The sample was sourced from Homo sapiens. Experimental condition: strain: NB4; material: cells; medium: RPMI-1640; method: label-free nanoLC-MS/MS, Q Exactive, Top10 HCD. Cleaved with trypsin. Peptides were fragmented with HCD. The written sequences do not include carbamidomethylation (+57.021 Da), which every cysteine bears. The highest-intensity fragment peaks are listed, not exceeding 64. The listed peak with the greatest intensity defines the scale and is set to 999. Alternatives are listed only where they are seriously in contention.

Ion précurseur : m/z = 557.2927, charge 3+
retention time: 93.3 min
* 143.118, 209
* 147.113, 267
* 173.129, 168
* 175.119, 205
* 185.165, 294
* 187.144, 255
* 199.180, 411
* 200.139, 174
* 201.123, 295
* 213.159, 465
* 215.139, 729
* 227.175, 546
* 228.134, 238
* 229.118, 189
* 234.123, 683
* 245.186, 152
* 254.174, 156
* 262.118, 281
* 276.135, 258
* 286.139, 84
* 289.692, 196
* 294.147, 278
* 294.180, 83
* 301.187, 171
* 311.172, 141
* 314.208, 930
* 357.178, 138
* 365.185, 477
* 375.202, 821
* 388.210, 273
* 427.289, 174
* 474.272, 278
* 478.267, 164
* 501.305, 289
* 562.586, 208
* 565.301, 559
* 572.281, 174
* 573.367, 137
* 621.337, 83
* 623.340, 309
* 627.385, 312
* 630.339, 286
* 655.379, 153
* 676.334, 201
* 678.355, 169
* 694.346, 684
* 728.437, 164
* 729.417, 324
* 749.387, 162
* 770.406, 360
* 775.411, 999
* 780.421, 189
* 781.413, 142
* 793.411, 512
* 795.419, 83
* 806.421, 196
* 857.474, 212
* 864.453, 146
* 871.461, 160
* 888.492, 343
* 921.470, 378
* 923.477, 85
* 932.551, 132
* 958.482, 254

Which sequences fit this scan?
NFLVFQGAVESIAM[Oxidation]K - 99%

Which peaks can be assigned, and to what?
775.411 y7-H2O, 375.202 b3, 694.346 y6, 234.123 a2, 565.301 y5, 793.411 y7, 365.185 y3, 213.159 internal LV, 921.470 y9, 729.417 y7-CH4SO, 201.123 internal SI, 185.165 internal LV-CO, 501.305 y5-CH4SO, 262.118 b2, 294.147 y2, 474.272 b4, 388.210 y7-H2O^2, 147.113 y1, 276.135 y2-H2O, 228.134 internal GAV, 857.474 y9-CH4SO, 676.334 y6-H2O, 806.421 b7, 229.118 internal VE, 301.187 y3-CH4SO, 173.129 internal SI-CO, 478.267 y4, 749.387 b6, 864.453 y8, 357.178 internal GAVE, 621.337 b5

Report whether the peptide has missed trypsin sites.
Missed cleavages: none.

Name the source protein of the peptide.
Structural maintenance of chromosomes protein 1A (SMC1A, Q14683), residues 132 to 146.

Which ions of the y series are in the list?
y1, y2, y3, y4, y5, y6, y7, y8 and y9.

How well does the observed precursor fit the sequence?
The m/z should be 557.2921 in theory, so the error is +1.0 ppm.